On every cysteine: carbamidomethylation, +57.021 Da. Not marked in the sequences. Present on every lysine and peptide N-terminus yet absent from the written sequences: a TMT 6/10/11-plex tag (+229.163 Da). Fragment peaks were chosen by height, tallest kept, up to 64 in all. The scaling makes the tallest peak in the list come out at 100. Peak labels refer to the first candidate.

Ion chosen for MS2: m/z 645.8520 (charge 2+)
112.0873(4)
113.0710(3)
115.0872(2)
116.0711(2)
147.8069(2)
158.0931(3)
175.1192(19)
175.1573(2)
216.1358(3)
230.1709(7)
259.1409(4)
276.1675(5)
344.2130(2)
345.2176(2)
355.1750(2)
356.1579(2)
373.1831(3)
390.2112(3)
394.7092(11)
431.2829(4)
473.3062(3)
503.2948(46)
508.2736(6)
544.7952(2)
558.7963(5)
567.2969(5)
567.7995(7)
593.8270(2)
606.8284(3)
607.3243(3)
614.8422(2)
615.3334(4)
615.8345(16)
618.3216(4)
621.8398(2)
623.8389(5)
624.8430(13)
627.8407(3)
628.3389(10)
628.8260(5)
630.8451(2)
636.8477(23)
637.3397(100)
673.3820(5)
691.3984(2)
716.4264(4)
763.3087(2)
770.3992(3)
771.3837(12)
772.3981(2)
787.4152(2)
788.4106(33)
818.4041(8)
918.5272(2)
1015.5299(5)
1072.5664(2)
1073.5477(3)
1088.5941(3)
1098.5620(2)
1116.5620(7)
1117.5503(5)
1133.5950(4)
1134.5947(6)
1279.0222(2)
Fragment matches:
175.1192 y1 +R
276.1675 y2 +T
390.2112 y3 +N
503.2948 y4 +L
618.3216 y5 +D
818.4041 y7 +AE
473.3062 b2 +SR
673.3820 b4 +AE
788.4106 b5 +D
394.7092 b5(2+)
1015.5299 b7 +LN
508.2736 b7(2+)
558.7963 b8(2+) +T
158.0931 y1-17
259.1409 y2-17
373.1831 y3-17
770.3992 b5-18
771.3837 b5-17
636.8477 parent-18(2+)
637.3397 parent-17(2+)
112.0873 immonium R-17
230.1709 cleaved tag
Top hit: SRAEDLNTR
Match confidence: 99%
Mods: only the fixed ones
Molecular formula: C49[13C]4H92N17[15N]O19
Calculated mass: 1289.6891 Da
Precursor error: +0.3 ppm
Intensity explained: 67%
Protein: Transmembrane p24 trafficking protein 7 (TMED7, A0A8V0Y5T8)
Location: 311-319
Residues whose order the peaks leave open: S1-R2, A3-E4

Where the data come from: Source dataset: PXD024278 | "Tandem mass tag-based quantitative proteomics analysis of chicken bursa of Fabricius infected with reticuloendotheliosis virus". Sample origin: Gallus gallus. Conditions of this sample: strain: specific-pathogen-free chicken; material: bursa of Fabricius; fraction: 5. The protein sample was treated with trypsin for digestion. Which instrument and fragmentation? Q Exactive Plus and HCD.